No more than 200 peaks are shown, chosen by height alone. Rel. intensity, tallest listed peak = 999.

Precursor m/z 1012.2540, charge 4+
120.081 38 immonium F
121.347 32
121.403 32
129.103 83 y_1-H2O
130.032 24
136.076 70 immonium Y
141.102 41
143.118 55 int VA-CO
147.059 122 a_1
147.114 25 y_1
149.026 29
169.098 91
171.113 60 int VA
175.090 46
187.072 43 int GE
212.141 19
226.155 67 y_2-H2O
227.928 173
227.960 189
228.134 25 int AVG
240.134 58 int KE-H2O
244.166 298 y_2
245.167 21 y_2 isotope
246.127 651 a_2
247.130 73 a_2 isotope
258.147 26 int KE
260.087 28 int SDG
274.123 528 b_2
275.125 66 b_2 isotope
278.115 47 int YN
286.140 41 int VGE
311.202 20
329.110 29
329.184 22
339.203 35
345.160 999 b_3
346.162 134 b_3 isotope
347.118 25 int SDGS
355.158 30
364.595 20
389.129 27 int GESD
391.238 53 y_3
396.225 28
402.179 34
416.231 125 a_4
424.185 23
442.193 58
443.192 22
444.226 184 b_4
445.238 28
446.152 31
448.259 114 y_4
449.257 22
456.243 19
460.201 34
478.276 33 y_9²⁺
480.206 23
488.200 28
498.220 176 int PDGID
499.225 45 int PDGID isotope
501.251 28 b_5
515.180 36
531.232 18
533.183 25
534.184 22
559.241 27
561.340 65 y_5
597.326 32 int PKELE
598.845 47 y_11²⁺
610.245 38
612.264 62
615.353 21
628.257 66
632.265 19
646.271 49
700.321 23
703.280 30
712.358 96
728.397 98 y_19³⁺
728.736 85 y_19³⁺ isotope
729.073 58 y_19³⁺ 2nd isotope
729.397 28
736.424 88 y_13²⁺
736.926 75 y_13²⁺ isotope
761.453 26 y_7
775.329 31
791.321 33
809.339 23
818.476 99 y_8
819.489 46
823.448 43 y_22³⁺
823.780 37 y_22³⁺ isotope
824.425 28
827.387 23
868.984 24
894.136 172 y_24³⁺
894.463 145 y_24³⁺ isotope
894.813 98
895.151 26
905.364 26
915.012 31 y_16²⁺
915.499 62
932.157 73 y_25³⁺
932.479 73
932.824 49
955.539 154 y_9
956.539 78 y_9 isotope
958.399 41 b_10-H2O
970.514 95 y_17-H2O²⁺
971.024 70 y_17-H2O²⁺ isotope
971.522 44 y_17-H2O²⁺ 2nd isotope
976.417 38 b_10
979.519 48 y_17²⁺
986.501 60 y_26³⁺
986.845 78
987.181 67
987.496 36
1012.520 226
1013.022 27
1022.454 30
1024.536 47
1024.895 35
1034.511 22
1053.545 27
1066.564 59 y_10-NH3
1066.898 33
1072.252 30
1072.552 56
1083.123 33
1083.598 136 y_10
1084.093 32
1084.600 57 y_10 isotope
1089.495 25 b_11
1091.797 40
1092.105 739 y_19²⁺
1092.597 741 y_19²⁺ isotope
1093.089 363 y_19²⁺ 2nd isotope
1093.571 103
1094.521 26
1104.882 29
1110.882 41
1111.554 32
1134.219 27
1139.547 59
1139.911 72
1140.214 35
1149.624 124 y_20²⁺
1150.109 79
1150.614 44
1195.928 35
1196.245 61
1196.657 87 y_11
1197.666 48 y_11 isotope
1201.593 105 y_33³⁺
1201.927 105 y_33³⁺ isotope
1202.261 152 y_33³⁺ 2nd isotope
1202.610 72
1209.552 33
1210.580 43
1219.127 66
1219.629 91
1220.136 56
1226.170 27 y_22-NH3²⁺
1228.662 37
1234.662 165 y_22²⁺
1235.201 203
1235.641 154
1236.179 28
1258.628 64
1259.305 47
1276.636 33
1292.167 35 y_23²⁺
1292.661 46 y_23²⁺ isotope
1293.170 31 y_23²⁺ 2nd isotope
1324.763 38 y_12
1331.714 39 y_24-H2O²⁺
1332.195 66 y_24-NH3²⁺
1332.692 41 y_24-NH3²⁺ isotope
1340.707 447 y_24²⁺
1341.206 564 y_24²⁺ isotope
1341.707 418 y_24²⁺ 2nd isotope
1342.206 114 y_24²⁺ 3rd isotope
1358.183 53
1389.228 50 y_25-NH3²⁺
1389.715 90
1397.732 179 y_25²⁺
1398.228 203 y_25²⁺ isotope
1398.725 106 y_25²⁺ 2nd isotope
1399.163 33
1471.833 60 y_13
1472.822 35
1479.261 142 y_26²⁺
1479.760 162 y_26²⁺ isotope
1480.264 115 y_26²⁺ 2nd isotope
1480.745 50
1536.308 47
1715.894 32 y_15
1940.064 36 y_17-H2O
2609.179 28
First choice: C[Propionamide]VAVGESDGSIYNPDGIDPKELEDFKLQHGSILGFPK
ID confidence: moderate, 75%
Also possible: something else - very low, 25%

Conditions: The study's record names Mus musculus and Heterocephalus glaber. The sample: extract: in-gel tryptic digest. Proteolysis: trypsin. Mass spectrometer Orbitrap Exploris 480, fragmentation HCD.